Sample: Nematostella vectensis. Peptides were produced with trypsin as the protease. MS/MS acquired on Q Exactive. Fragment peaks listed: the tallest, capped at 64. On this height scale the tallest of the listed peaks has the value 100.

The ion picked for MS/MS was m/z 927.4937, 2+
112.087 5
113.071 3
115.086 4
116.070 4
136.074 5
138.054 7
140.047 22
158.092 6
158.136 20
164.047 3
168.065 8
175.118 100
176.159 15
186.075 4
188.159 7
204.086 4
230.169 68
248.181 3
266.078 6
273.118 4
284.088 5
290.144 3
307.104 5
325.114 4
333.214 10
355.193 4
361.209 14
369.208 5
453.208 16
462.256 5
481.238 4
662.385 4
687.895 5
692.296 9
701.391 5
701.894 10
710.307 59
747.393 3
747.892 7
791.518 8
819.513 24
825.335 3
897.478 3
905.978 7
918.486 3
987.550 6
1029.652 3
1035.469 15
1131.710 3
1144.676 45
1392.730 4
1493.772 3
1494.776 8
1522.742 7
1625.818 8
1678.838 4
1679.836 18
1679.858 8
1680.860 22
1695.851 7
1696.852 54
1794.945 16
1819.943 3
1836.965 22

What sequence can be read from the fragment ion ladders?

A neutral mass of 1852.973 Da follows from the precursor at m/z 927.4937 with charge 2+.

y ladder, starting at 19.018 for water plus a proton, read from the C-terminus:
y1 175.118: +156.100 = R
y2 290.144: +115.026 = D
y3 453.208: +163.064 = Y
y5 710.307: +257.099 = a mass that would fit A + W, or C(+57.02) + P, or E + Q
y6 825.335: +115.028 = D
y8 1035.469: +210.134 = a mass that would fit L/I + P
y9 1392.730: +357.261 = K(+229.16)
y10 1493.772: +101.042 = T
Gap between the last y ion and the whole peptide (MH+): 360.21 = M with the terminal +229.16

Here is the b series, read from the N-terminus and starting from a proton (1.007):
b1 361.209: +360.202 = M with the terminal +229.16
b2 462.256: +101.047 = T
b3 819.513: +357.257 = K(+229.16)
b5 1029.652: +210.139 = a mass that would fit L/I + P
b6 1144.676: +115.024 = D
b? 1679.858: +535.182 = an open gap
Subtracting water and the last b ion from MH+: 156.11 = R

Together the steps give (+229.16)-MTK(+229.16)(210.139 Da)D(257.099 Da)YDR, with each open stretch written as its mass.

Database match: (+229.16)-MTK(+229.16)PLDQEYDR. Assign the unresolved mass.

210.139 Da is PL, whose residues add up to 210.137.
257.099 Da is QE, whose residues add up to 257.101.
The whole peptide comes to 1852.976 Da, against 1852.973 measured.

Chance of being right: 99%
Ions assigned:
| m/z | ion |
|---|---|
| 112.087 | Imm-R-17 |
| 136.074 | Imm-Y |
| 158.092 | y1-17 |
| 175.118 | y1 |
| 230.169 | cleaved tag |
| 273.118 | y2-17 |
| 290.144 | y2 |
| 333.214 | a1 |
| 361.209 | b1 |
| 453.208 | y3 |
| 462.256 | b2 |
| 692.296 | y5-18 |
| 701.391 | b8(2+) |
| 710.307 | y5 |
| 747.393 | y10(2+) |
| 791.518 | a3 |
| 819.513 | b3 |
| 825.335 | y6 |
| 918.486 | prec-18(2+) |
| 1029.652 | b5 |
| 1035.469 | y8 |
| 1144.676 | b6 |
| 1392.730 | y9 |
| 1493.772 | y10 |
| 1679.858 | b10 |